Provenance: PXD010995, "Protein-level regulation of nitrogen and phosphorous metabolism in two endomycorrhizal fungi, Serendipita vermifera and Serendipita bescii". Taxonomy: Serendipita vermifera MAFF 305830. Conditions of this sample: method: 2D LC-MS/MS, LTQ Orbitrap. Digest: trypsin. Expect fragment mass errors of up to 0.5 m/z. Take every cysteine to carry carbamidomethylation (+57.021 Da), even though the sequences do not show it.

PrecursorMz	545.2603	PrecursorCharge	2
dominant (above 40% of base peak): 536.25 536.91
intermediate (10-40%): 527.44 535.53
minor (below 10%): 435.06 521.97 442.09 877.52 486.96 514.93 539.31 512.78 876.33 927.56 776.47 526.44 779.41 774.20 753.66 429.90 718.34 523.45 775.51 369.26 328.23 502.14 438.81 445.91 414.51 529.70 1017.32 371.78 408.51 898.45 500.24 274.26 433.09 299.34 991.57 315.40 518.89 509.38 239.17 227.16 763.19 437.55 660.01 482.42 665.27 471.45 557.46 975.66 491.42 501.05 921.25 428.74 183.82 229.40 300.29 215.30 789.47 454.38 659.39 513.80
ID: VNTGYM[+15.9949]FNK (strong, 85%)
Elemental formula: C48H72N12O15S
Share of listed intensity explained: 33%
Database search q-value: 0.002
Source protein: Carbohydrate-binding module family 13 protein (M408DRAFT_329827, A0A0C3ATL2)
Protein's organism: Serendipita vermifera
Stretches of unproven order: V1-N2, M6-K9
Interpreted peaks:
m/z 718.34: y5
m/z 775.51: y6
m/z 876.33: y7
m/z 438.81: y7 2+
m/z 535.53: b5
m/z 536.25: precursor-H2O 2+